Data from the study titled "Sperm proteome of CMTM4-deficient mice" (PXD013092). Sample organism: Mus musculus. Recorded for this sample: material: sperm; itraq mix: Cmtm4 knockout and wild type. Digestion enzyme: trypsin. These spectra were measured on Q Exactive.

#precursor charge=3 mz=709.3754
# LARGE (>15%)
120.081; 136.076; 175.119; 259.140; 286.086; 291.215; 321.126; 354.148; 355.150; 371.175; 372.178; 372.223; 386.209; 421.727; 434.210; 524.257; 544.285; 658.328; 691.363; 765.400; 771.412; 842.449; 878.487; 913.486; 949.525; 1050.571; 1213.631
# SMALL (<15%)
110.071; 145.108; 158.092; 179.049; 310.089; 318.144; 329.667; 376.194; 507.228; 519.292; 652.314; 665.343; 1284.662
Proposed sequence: (itraq4)-SGSPANLAAYTALLQPHDR - 0.99
Formula: C90[13C]3H148N27[15N]O29; Theoretical neutral mass: 2125.1038 Da; Backbone bonds with an ion: 13 of 18; Cleavage: one end was not made by the enzyme; Stretches of unproven order: S1-S3, P4-A5, P16-D18
Identified fragments:
658.328,b6
175.119,y1
136.076,imm(Y)
524.257,y4
913.486,b9
771.412,b7
1050.571,y9
842.449,b8
765.400,y6
949.525,y8
878.487,y7
544.285,b5
1213.631,y10
145.108,cleaved tag
507.228,y4-NH3
1284.662,y11
110.071,imm(H)
652.314,y5
376.194,b3
158.092,y1-NH3